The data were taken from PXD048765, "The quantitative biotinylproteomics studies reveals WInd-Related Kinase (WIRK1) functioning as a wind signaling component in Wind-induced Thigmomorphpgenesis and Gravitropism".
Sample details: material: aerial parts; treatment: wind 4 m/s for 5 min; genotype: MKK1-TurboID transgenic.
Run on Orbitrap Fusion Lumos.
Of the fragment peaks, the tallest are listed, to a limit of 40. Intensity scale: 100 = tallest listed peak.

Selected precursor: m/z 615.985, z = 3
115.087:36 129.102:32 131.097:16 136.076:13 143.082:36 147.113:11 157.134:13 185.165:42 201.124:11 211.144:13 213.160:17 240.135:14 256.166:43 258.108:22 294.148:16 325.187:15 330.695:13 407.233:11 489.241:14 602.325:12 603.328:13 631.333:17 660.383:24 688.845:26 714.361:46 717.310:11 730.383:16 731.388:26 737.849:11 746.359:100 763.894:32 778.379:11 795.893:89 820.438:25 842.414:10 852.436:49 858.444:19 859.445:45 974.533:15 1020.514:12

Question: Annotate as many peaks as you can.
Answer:
mz,ion
147.113,y1
294.148,y2
407.233,y3
778.379,y6
1020.514,y8
631.333,y10++
688.845,y11++
746.359,y12++
795.893,y13++
852.436,y14++
143.082,b2
256.166,b3
129.102,y1-H2O
714.361,y12-CH4SO++
737.849,y12-NH3++
763.894,y13-CH4SO++
820.438,y14-CH4SO++
115.087,a2
185.165,internal LV-CO
213.160,internal LV
258.108,internal QE

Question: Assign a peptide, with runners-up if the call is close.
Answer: AALVDDLQNKNQELM(+15.99)K (confidence 0.99)

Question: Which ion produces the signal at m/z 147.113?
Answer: At m/z 147.113 the ion is y1, which denotes the last residue (K), charge 1+.